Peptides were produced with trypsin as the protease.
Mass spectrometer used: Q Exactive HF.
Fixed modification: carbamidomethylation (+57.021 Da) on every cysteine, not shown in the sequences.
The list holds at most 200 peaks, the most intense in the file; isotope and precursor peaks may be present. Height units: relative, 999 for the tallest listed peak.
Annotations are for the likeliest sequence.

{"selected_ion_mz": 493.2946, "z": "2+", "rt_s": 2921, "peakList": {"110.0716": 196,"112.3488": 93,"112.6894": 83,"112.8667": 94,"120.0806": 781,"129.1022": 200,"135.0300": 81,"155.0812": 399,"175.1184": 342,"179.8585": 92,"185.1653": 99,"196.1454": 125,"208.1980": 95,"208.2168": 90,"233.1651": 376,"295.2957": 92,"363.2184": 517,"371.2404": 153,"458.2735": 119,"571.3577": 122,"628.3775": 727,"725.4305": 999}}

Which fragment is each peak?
{"725.4305": "y7", "120.0806": "imm F", "628.3775": "y6", "363.2184": "y7^2+", "155.0812": "int PG", "233.1651": "a2", "175.1184": "y1", "371.2404": "y3", "571.3577": "y5", "458.2735": "y4"}

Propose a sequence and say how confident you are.
IFPGLSPVR
How sure: 0.99
Other contenders: none close

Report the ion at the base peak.
m/z 725.4305: y7, the last 7 residues (PGLSPVR), charge 1+.